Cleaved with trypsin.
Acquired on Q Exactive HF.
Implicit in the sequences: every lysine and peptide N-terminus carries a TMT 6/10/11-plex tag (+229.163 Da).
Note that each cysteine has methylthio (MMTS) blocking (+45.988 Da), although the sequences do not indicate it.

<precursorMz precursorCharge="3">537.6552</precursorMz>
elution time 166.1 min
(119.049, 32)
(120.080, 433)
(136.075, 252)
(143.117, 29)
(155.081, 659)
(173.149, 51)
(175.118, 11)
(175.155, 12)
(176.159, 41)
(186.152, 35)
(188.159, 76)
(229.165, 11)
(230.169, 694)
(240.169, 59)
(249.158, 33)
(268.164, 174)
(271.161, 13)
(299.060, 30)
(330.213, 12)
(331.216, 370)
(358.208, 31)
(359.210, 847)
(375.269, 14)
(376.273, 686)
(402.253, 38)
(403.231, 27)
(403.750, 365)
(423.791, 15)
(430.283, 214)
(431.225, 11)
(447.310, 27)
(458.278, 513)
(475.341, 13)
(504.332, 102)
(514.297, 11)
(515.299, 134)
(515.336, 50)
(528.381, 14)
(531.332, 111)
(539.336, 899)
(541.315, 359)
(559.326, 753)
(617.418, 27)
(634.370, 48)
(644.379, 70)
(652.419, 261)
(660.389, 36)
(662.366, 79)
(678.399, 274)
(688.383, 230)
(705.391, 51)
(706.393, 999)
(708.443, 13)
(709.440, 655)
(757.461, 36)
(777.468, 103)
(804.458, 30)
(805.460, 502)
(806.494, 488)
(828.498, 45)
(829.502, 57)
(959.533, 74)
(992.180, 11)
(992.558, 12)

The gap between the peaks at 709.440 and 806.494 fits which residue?
A difference of 97.054 is observed; it matches proline (P), residue mass 97.053.

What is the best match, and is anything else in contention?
{"EVTFVPGLYK": 0.99}

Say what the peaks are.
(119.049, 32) [none]
(120.080, 433) [imm. F]
(136.075, 252) [imm. Y]
(143.117, 29) [none]
(155.081, 659) [internal-PG]
(173.149, 51) [none]
(175.118, 11) [none]
(175.155, 12) [none]
(176.159, 41) [none]
(186.152, 35) [none]
(188.159, 76) [none]
(229.165, 11) [none]
(230.169, 694) [cleaved tag]
(240.169, 59) [none]
(249.158, 33) [none]
(268.164, 174) [internal-PGL]
(271.161, 13) [none]
(299.060, 30) [none]
(330.213, 12) [none]
(331.216, 370) [a1]
(358.208, 31) [none]
(359.210, 847) [b1]
(375.269, 14) [none]
(376.273, 686) [y1]
(402.253, 38) [none]
(403.231, 27) [none]
(403.750, 365) [y5^2]
(423.791, 15) [none]
(430.283, 214) [a2]
(431.225, 11) [internal-PGLY]
(447.310, 27) [none]
(458.278, 513) [b2]
(475.341, 13) [none]
(504.332, 102) [none]
(514.297, 11) [none]
(515.299, 134) [none]
(515.336, 50) [none]
(528.381, 14) [none]
(531.332, 111) [a3]
(539.336, 899) [y2]
(541.315, 359) [b3-H2O]
(559.326, 753) [b3]
(617.418, 27) [none]
(634.370, 48) [none]
(644.379, 70) [none]
(652.419, 261) [y3]
(660.389, 36) [none]
(662.366, 79) [none]
(678.399, 274) [a4]
(688.383, 230) [b4-H2O]
(705.391, 51) [none]
(706.393, 999) [b4]
(708.443, 13) [none]
(709.440, 655) [y4]
(757.461, 36) [none]
(777.468, 103) [a5]
(804.458, 30) [none]
(805.460, 502) [b5]
(806.494, 488) [y5]
(828.498, 45) [none]
(829.502, 57) [none]
(959.533, 74) [b7]
(992.180, 11) [none]
(992.558, 12) [none]

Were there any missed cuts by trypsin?
Count: 0.

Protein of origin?
DNA topoisomerase 2-alpha (Top2a, Q01320, Mus musculus), residues 73 to 82; it is shared, with other genes numbering 4.